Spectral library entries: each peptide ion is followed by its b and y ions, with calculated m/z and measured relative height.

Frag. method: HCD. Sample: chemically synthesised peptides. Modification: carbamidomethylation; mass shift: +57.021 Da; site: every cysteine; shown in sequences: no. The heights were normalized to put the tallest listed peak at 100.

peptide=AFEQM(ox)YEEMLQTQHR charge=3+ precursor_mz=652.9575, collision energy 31
175.119	26	y1
219.113	80	b2
312.178	37	y2
335.175	3	y5^2
348.155	18	b3
391.717	6	y6^2
440.236	26	y3
457.237	10	y7^2
521.759	14	y8^2
541.284	80	y4
586.280	33	y9^2
667.812	56	y10^2
669.343	100	y5
741.329	59	y11^2
782.427	71	y6
805.359	33	y12^2
869.880	58	y13^2
913.467	52	y7
943.414	5	y14^2
1042.510	55	y8
1044.398	11	b8
1171.552	40	y9
1334.616	29	y10

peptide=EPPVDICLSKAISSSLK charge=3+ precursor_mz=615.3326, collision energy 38
147.113	71	y1
227.103	12	b2
260.197	36	y2
347.229	21	y3
417.258	7	y8^2
434.261	29	y4
460.774	7	y9^2
517.316	7	y10^2
521.293	86	y5
597.332	57	y11^2
634.377	48	y6
653.874	33	y12^2
705.414	93	y7
711.387	60	y13^2
760.921	29	y14^2
809.448	45	y15^2
833.509	40	y8
920.541	100	y9
1033.625	52	y10
1193.656	60	y11
1306.740	12	y12
1421.767	17	y13

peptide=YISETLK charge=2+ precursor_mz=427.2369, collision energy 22
147.113	4	y1
260.197	2	y2
277.155	17	b2
361.245	4	y3
490.287	2	y4
577.319	100	y5
690.403	13	y6

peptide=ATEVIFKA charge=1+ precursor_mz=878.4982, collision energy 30
173.092	6	b2
218.150	28	y2
302.135	45	b3
365.218	26	y3
401.203	100	b4
478.302	16	y4
514.287	40	b5

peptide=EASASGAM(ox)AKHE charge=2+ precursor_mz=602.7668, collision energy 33
148.060	4	y1
201.087	19	b2
285.119	53	y2
288.119	47	b3
351.666	3	y6^2
359.156	28	b4
380.176	10	y7^2
413.214	15	y3
423.692	45	y8^2
446.188	10	b5
459.211	24	y9^2
484.251	16	y4
502.727	40	y10^2
529.240	19	b11^2
538.245	37	y11^2
574.247	8	b7
631.287	17	y5
702.324	16	y6
759.345	56	y7
846.377	100	y8
917.415	46	y9
1004.447	24	y10

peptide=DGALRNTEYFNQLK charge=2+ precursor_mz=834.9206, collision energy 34
147.113	99	y1
173.056	11	b2
244.093	18	b3
260.197	66	y2
357.177	4	b4
364.688	5	b7^2
388.255	15	y3
429.209	17	b8^2
502.298	25	y4
510.741	19	b9^2
513.278	16	b5
584.275	10	b10^2
627.321	9	b6
641.297	16	b11^2
649.367	11	y5
705.326	21	b12^2
728.369	16	b7
761.868	7	b13^2
777.407	32	y13^2
812.430	18	y6
857.411	100	b8
941.473	4	y7
1020.474	81	b9
1167.543	42	b10
1281.586	35	b11
1409.644	10	b12

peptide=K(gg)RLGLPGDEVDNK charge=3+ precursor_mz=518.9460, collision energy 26
147.113	2	y1
261.156	10	y2
341.722	15	b5^2
360.164	1	y6^2
376.183	2	y3
390.248	8	b6^2
399.246	1	b2
418.759	3	b7^2
437.201	100	y8^2
475.251	4	y4
476.272	3	b8^2
493.743	1	y9^2
512.330	1	b3
540.793	5	b9^2
569.352	4	b4
604.294	5	y5
647.841	3	b11^2
682.436	65	b5
704.863	1	b12^2
719.321	6	y6
776.342	17	y7
873.395	24	y8

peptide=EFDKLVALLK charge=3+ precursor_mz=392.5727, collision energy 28
147.113	30	y1
187.144	3	y3^2
222.663	3	y4^2
260.197	45	y2
272.197	2	y5^2
373.281	25	y3
392.786	6	y7^2
444.318	100	y4
450.300	8	y8^2
523.834	4	y9^2
543.386	18	y5
633.324	3	b5
656.471	7	y6

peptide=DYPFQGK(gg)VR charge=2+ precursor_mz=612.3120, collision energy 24
175.119	1	y1
279.098	4	b2
376.150	2	b3
473.267	100	y7^2
554.799	4	y8^2
573.347	8	y4
651.277	1	b5
701.405	7	y5
848.474	5	y6
945.526	16	y7

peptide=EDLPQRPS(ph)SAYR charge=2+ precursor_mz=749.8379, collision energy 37
175.119	100	y1
245.077	55	b2
338.182	16	y2
409.219	9	y3
496.251	23	y4
627.803	16	y10^2
739.373	26	b6

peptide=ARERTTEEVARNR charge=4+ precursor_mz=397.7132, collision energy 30
257.148	20	b4^2
308.188	80	y5^2
357.188	20	b3
358.196	10	b6^2
372.709	30	y6^2
411.222	60	y10^3
422.717	40	b7^2
433.897	10	b11^3
437.230	30	y7^2
454.236	40	y11^3
487.239	100	b8^2
487.754	80	y8^2
506.269	80	y12^3
538.278	20	y9^2
616.329	10	y10^2

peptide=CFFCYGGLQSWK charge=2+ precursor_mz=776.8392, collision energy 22
147.113	11	y1
308.106	76	b2
333.192	12	y2
420.224	24	y3
455.175	45	b3
548.283	11	y4
615.205	18	b4
623.290	18	y10^2
661.367	6	y5
696.824	3	y11^2
718.388	14	y6
775.410	70	y7
778.269	11	b5
835.290	5	b6
892.312	2	b7
938.473	55	y8
1005.396	6	b8
1098.504	76	y9
1133.454	7	b9
1220.486	3	b10
1245.572	100	y10
1392.641	3	y11
1406.566	3	b11

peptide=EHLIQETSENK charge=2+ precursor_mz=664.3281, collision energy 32
147.113	9	y1
261.156	26	y2
267.109	100	b2
380.193	78	b3
390.198	5	y3
477.230	17	y4
493.277	12	b4
578.278	19	y5
599.807	19	y10^2
621.336	6	b5
707.321	19	y6
750.378	6	b6
835.379	37	y7
851.426	3	b7
938.458	2	b8
948.463	55	y8
1061.547	48	y9
1067.500	2	b9
1181.543	1	b10